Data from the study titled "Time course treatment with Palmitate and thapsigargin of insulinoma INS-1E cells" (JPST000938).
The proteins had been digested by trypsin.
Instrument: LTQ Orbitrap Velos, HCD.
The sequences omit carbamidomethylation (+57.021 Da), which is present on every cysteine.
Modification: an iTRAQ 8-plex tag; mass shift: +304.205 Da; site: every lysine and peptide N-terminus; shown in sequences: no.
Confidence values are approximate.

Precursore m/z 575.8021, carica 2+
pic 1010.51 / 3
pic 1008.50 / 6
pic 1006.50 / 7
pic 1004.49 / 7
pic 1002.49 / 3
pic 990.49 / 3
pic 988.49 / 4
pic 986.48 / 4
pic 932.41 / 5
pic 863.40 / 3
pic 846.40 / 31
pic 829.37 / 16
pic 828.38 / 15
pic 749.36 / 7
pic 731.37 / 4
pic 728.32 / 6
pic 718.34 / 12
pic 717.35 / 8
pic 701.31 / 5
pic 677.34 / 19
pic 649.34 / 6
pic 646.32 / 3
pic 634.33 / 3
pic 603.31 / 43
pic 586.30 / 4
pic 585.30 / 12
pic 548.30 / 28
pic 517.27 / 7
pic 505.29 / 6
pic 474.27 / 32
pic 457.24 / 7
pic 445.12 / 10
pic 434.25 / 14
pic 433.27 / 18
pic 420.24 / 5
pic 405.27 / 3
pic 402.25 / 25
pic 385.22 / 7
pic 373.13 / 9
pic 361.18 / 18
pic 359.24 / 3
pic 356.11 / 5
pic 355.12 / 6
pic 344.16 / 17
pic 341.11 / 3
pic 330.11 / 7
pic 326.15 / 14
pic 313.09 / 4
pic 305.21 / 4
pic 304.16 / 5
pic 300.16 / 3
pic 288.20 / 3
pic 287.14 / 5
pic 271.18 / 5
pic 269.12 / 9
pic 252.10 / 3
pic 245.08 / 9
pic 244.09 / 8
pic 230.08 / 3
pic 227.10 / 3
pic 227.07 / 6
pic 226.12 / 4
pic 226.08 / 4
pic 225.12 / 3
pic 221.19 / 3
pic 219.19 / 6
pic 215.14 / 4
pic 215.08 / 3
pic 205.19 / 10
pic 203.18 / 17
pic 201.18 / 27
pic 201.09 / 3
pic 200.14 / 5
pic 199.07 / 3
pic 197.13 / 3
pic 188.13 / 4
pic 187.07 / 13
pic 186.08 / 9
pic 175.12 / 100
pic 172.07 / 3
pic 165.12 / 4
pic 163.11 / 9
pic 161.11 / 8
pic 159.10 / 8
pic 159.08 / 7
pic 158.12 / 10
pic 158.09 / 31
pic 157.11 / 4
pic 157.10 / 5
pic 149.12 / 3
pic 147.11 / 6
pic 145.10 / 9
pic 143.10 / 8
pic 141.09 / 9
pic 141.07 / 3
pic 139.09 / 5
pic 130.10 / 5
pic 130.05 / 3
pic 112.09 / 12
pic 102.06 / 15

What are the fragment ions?
175.12 (y1 +R); 304.16 (y2 +E); 361.18 (y3 +G); 474.27 (y4 +L); 603.31 (y5 +E); 718.34 (y6 +D); 433.27 (b1 +Q); 548.30 (b2 +D); 677.34 (b3 +E); 157.11 (y1-H2O); 158.09 (y1-NH3); 287.14 (y2-NH3); 344.16 (y3-NH3); 457.24 (y4-NH3); 585.30 (y5-H2O); 701.31 (y6-NH3); 405.27 (a1); 649.34 (a3); 300.16 (int. ELG); 102.06 (imm E); 112.09 (imm R-NH3); 305.21 (intact tag); 586.30 (y5-H2O isotope)

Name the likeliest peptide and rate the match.
QDELGER
Confidence: 99%

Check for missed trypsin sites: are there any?
Zero.

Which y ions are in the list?
y1, y2, y3, y4, y5 and y6.